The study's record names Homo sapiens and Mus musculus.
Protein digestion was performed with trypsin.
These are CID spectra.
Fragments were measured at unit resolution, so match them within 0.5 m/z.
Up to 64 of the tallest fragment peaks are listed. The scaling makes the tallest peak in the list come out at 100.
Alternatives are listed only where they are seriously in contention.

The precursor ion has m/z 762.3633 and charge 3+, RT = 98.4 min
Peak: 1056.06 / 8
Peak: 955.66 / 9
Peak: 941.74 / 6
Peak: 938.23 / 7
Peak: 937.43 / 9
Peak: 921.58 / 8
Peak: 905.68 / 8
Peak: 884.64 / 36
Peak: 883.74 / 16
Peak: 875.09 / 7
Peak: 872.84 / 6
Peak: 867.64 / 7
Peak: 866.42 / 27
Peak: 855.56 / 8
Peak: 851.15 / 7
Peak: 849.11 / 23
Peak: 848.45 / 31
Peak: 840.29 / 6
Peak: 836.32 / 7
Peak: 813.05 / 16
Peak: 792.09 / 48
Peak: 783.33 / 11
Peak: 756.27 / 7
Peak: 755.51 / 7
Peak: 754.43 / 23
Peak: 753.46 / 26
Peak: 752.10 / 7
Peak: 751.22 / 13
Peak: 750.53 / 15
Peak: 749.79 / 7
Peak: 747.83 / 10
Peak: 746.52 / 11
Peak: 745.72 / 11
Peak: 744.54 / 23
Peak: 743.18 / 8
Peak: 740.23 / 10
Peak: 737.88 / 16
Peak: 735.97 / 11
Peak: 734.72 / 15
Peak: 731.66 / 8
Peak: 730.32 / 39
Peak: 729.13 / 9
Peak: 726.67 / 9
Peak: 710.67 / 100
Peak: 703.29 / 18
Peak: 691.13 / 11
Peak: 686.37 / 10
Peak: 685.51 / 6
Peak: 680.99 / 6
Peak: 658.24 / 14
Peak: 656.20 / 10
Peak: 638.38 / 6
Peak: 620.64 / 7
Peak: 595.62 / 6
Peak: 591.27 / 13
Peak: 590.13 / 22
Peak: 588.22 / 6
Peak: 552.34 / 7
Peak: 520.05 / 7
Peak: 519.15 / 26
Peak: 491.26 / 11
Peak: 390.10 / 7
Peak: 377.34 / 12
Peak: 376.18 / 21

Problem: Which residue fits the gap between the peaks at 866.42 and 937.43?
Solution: The residue matching the gap of 71.01 is alanine (A), residue mass 71.04.

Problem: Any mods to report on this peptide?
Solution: Yes. On the peptide: a TMT 6/10/11-plex tag on the N-terminus and oxidation on M1.

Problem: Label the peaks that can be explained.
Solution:
mz,ion
390.10,y3 +QSR
519.15,y4 +E
590.13,y5 +A
703.29,y6 +L
866.42,y7 +Y
937.43,y8 +A
658.24,b4
710.67,b11++
792.09,b12++ +Y
848.45,b13++ +L
883.74,b14++ +A
1056.06,b17++ +EQS
520.05,y4 iso1

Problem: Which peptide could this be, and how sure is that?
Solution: [TMT6plex]-M[Oxidation]PAISDQDMNAYLAEQSR
Certainty: 95%

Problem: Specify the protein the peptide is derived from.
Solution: Plexin-A4 (PLXNA4, Q9HCM2, Homo sapiens), residues 1821 to 1838; number of other genes with the same peptide: 1.

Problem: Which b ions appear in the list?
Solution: b4, b11, b12, b13, b14 and b17.